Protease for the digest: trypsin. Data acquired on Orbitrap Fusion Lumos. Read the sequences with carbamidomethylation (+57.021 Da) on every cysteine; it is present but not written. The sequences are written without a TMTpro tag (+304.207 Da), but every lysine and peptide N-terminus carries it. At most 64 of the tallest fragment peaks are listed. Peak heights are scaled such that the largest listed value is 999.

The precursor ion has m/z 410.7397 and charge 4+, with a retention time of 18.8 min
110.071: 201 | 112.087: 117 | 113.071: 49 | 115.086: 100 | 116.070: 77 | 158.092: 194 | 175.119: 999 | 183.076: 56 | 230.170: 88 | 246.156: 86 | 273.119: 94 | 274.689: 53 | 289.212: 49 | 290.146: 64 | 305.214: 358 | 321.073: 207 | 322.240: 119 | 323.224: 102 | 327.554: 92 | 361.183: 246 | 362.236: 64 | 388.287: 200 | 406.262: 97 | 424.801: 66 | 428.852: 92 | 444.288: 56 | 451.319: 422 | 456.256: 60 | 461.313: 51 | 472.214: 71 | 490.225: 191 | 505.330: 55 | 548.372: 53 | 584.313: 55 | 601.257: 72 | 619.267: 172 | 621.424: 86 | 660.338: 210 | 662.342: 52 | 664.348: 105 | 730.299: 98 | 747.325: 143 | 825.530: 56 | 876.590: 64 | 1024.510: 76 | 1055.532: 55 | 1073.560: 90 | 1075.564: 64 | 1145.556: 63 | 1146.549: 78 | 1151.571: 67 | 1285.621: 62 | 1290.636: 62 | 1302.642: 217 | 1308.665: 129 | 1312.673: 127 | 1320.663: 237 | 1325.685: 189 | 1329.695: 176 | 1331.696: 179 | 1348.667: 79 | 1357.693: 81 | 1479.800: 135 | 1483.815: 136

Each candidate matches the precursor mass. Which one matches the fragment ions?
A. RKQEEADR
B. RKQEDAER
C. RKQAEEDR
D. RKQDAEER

A; RKQEEADR. Tally of matched b and y ions: 7 for A, 5 for B, 5 for C and 4 for D.

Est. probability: 99%
Labelled peaks:
y1 175.12
whole tag 305.21
y3 361.18
y1-NH3 158.09
y4 490.23
y5 619.27
y6 747.33
immonium R-NH3 112.09
y6-NH3 730.30
y2-NH3 273.12
y5-H2O 601.26
y4-H2O 472.21
y2 290.15
b2-NH3 876.59
b1 461.31